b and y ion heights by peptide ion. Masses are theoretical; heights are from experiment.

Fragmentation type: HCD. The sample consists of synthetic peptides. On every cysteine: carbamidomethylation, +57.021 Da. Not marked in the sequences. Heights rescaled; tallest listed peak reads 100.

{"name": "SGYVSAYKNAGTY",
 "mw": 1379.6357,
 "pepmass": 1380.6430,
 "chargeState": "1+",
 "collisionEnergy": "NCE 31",
 "peak_list": [[308.124, 77, "b3"], [407.193, 39, "b4"], [494.225, 21, "b5"], [525.230, 13, "y5"], [565.262, 57, "b6"], [653.325, 100, "y6"], [728.325, 38, "b7"], [816.389, 47, "y7"], [856.420, 12, "b8"], [887.426, 13, "y8"], [970.463, 69, "b9"], [974.458, 23, "y9"], [1041.500, 62, "b10"], [1073.526, 10, "y10"], [1098.521, 8, "b11"], [1199.569, 9, "b12"]]}

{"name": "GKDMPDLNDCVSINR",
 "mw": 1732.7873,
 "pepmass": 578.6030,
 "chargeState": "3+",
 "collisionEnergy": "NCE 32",
 "peak_list": [[175.119, 6, "y1"], [186.124, 6, "b2"], [289.162, 11, "y2"], [301.151, 7, "b3"], [374.692, 2, "y6^2+"], [402.246, 13, "y3"], [432.191, 18, "b4"], [436.203, 1, "b8^2+"], [489.278, 100, "y4"], [493.716, 3, "b9^2+"], [529.244, 2, "b5"], [588.346, 40, "y5"], [644.271, 13, "b6"], [651.809, 7, "y11^2+"], [723.324, 1, "b13^2+"], [748.377, 19, "y6"], [757.355, 8, "b7"], [863.404, 16, "y7"], [871.398, 3, "b8"], [977.447, 7, "y8"], [986.425, 6, "b9"], [1090.531, 1, "y9"], [1146.455, 4, "b10"], [1205.558, 1, "y10"]]}

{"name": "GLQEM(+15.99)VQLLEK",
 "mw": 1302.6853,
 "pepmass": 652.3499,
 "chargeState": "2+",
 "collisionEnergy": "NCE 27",
 "peak_list": [[147.113, 25, "y1"], [171.113, 38, "b2"], [276.155, 39, "y2"], [299.171, 30, "b3"], [389.239, 38, "y3"], [428.214, 10, "b4"], [438.747, 6, "y7^2+"], [502.324, 43, "y4"], [567.297, 73, "y9^2+"], [575.249, 9, "b5"], [623.839, 9, "y10^2+"], [630.382, 51, "y5"], [674.318, 10, "b6"], [729.451, 43, "y6"], [802.376, 6, "b7"], [876.486, 44, "y7"], [915.460, 12, "b8"], [1005.529, 100, "y8"], [1028.544, 9, "b9"], [1133.587, 27, "y9"], [1157.587, 5, "b10"]]}

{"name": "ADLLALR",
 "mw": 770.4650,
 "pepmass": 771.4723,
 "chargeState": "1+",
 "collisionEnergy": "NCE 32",
 "peak_list": [[175.119, 28, "y1"], [288.203, 3, "y2"], [300.155, 19, "b3"], [359.240, 2, "y3"], [413.239, 12, "b4"], [472.324, 3, "y4"], [484.277, 14, "b5"], [585.408, 100, "y5"], [597.361, 2, "b6"]]}

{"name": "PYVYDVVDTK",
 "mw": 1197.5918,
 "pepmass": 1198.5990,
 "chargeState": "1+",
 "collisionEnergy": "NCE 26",
 "peak_list": [[248.160, 15, "y2"], [261.123, 38, "b2"], [360.192, 60, "b3"], [462.256, 31, "y4"], [523.255, 30, "b4"], [561.324, 54, "y5"], [638.282, 100, "b5"], [676.351, 42, "y6"], [737.350, 73, "b6"], [836.419, 32, "b7"], [839.415, 27, "y7"], [951.446, 45, "b8"]]}

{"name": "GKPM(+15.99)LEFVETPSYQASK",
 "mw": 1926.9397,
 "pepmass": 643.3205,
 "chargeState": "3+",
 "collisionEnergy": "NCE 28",
 "peak_list": [[147.113, 2, "y1"], [186.124, 14, "b2"], [234.145, 4, "y2"], [305.182, 4, "y3"], [336.673, 1, "b6^2+"], [390.698, 64, "y7^2+"], [410.207, 3, "b7^2+"], [433.241, 4, "y4"], [441.222, 15, "y8^2+"], [459.741, 4, "b8^2+"], [524.263, 3, "b9^2+"], [543.296, 5, "b5"], [574.786, 5, "b10^2+"], [596.304, 8, "y5"], [672.339, 8, "b6"], [683.336, 18, "y6"], [780.389, 100, "y7"], [819.407, 28, "b7"], [881.436, 23, "y8"], [918.475, 18, "b8"], [1010.479, 17, "y9"], [1047.518, 20, "b9"], [1148.566, 8, "b10"]]}

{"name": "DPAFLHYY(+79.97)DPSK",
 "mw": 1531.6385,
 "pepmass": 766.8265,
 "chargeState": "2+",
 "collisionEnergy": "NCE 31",
 "peak_list": [[147.113, 19, "y1"], [213.087, 15, "b2"], [234.145, 15, "y2"], [284.124, 32, "b3"], [331.198, 100, "y3"], [431.193, 22, "b4"], [446.225, 2, "y4"], [495.192, 17, "y7^2+"], [544.277, 13, "b5"], [551.734, 6, "y8^2+"], [625.268, 20, "y9^2+"], [660.787, 14, "y10^2+"], [681.336, 10, "b6"], [689.254, 15, "y5"], [709.313, 90, "y11^2+"], [844.399, 3, "b7"], [852.318, 35, "y6"], [989.376, 52, "y7"], [1087.428, 38, "b8"], [1102.460, 28, "y8"], [1202.455, 32, "b9"], [1249.529, 14, "y9"], [1320.566, 6, "y10"], [1386.540, 2, "b11"]]}

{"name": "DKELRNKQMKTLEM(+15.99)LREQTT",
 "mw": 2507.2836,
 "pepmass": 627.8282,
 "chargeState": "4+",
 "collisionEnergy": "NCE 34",
 "peak_list": [[120.066, 100, "y1"], [221.113, 28, "y2"], [244.129, 17, "b2"], [321.682, 2, "b5^2+"], [373.172, 9, "b3"], [424.568, 2, "b10^3+"], [442.751, 7, "b7^2+"], [458.250, 5, "b11^3+"], [486.256, 5, "b4"], [495.945, 2, "b12^3+"], [506.780, 20, "b8^2+"], [538.959, 5, "b13^3+"], [572.301, 16, "b9^2+"], [587.971, 5, "b14^3+"], [634.315, 9, "y5"], [636.348, 29, "b10^2+"], [642.357, 7, "b5"], [677.699, 3, "b16^3+"], [683.356, 7, "y11^2+"], [686.872, 9, "b11^2+"], [720.714, 9, "b17^3+"], [743.414, 10, "b12^2+"], [747.400, 9, "y6"], [755.728, 12, "y18^3+"], [756.400, 13, "b6"], [763.400, 28, "b18^3+"], [797.082, 5, "b19^3+"], [807.935, 5, "b13^2+"], [884.495, 7, "b7"], [894.435, 6, "y7"], [1012.553, 3, "b8"]]}

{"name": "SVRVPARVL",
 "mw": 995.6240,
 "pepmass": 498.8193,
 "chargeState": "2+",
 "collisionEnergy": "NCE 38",
 "peak_list": [[132.102, 8, "y1"], [187.108, 16, "b2"], [231.170, 3, "y2"], [270.169, 2, "b5^2+"], [278.184, 1, "y5^2+"], [305.687, 1, "b6^2+"], [343.209, 16, "b3"], [383.738, 26, "b7^2+"], [405.769, 4, "y7^2+"], [433.272, 2, "b8^2+"], [442.277, 100, "b4"], [455.303, 2, "y8^2+"], [458.309, 2, "y4"], [539.330, 1, "b5"], [555.361, 51, "y5"], [610.367, 10, "b6"], [654.430, 25, "y6"]]}